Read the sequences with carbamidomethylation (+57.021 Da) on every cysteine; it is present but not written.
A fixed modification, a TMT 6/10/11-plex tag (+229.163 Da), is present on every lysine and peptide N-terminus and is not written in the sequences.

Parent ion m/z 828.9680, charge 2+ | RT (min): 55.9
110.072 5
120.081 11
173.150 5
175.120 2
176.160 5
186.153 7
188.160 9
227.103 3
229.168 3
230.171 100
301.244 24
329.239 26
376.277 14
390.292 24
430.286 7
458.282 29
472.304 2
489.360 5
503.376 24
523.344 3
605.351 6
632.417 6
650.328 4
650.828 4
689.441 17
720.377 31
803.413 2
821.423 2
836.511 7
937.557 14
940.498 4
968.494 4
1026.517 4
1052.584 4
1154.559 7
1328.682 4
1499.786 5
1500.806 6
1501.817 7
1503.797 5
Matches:
* VEFDTFGE[+14.0157]LK (toss-up)
Observed mass: 1655.921 Da
Matched peaks: cleaved tag 230.171, b4 720.377, b2 458.282, b1 329.239, a1 301.244, y4 689.441, y6 937.557, y1 376.277, imm. F 120.081, a2 430.286, y5 836.511, y3 632.417, b3 605.351, y2 489.360, a6 940.498, y7 1052.584, b6 968.494, b5-H2O 803.413, b5 821.423

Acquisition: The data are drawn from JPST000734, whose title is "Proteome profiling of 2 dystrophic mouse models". Species sampled: Mus musculus. Recorded for this sample: strain: C57BL/6 background; material: tibialis anterior muscle; health: mixed: healthy and Duchenne muscular dystrophy models; time: 80 weeks of age; multiplexed genotypes: wild type, mdx, mdx52 (3 mice each); fraction: IEF fraction 59. Enzymatic digestion was performed using trypsin. Recorded with HCD fragmentation (instrument: Q Exactive).